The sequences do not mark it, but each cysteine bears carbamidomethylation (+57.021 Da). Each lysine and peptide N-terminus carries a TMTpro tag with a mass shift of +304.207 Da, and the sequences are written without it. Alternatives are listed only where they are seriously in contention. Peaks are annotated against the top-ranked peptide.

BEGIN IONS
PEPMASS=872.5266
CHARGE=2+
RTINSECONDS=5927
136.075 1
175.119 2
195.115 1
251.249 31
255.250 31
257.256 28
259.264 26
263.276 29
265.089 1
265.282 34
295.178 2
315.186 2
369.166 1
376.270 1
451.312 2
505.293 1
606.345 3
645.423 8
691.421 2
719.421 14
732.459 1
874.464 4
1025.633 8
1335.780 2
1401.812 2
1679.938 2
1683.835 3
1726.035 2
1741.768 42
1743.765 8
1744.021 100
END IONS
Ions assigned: y1 = 451.312; b2 = 505.293; b3 = 606.345; y3 = 645.423; b4 = 719.421; y4 = 732.459; y7 = 1025.633
Interpretation: EATLPPVSPPK
Posterior probability: 0.90
Monoisotopic mass: 1743.0428 Da; Precursor mass error: -2.4 ppm; Cleavages seen: 6 of 10; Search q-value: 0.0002; Order not shown by the fragments: E1-A2, P5-V7

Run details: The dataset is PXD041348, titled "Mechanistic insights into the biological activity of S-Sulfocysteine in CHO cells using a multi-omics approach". The biological material was derived from Cricetulus griseus. Recorded for this sample: run type: fraction series; strain: CHO-K1 GS; material: cells; extract: tryptic peptides, high pH reversed-phase fraction; fraction: fraction 3. Protease used: trypsin. Instrument = timsTOF Pro.